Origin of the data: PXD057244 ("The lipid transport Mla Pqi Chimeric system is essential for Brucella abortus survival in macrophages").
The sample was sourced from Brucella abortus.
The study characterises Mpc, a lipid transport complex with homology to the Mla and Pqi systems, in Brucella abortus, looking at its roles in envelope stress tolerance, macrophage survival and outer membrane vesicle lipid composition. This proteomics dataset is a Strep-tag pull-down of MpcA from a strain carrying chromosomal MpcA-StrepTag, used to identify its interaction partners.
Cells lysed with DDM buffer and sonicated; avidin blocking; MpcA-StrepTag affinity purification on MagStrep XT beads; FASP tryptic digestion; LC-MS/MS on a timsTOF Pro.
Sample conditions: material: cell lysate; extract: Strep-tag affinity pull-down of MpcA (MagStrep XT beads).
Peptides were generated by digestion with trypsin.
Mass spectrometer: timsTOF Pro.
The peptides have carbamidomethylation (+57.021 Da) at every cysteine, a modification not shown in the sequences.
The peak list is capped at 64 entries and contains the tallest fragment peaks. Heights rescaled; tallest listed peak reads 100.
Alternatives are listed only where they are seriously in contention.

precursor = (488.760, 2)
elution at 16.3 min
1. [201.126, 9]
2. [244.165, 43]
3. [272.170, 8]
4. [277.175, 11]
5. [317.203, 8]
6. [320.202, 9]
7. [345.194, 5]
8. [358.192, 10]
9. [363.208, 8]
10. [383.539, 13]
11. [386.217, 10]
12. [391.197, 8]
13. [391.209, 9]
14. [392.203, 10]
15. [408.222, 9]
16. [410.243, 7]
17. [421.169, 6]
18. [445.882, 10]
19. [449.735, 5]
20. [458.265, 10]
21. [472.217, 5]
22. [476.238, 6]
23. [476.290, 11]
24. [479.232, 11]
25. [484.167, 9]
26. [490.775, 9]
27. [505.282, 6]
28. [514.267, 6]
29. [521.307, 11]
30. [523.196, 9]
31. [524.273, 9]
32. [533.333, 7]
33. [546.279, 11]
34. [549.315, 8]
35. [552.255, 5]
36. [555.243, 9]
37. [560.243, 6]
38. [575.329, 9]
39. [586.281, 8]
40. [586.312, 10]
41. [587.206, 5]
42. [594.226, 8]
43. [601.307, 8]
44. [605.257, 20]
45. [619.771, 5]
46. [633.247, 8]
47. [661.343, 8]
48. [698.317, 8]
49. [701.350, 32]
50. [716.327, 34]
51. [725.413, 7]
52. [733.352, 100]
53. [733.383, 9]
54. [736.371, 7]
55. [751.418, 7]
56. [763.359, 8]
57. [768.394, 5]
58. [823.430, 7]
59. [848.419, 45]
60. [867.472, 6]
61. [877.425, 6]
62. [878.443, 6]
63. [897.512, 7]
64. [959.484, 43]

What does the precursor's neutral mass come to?
Neutral mass: 975.505 Da; formula: (m/z − 1.00728) × 2.

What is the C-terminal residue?
Lysine, written K.

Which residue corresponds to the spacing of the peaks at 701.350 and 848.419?
The residue mass of phenylalanine (F) is 147.068, which matches the gap of 147.069.

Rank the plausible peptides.
* KFDINDPK (confidence 0.95)

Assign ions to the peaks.
b6 733.352
y7 848.419
y2 244.165
b6-NH3 716.327
y6 701.350
y5 586.312
b5-NH3 601.307
a3 363.208
b3 391.197

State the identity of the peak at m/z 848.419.
The signal at m/z 848.419 is annotated y7: the last 7 residues (FDINDPK), charge 1+.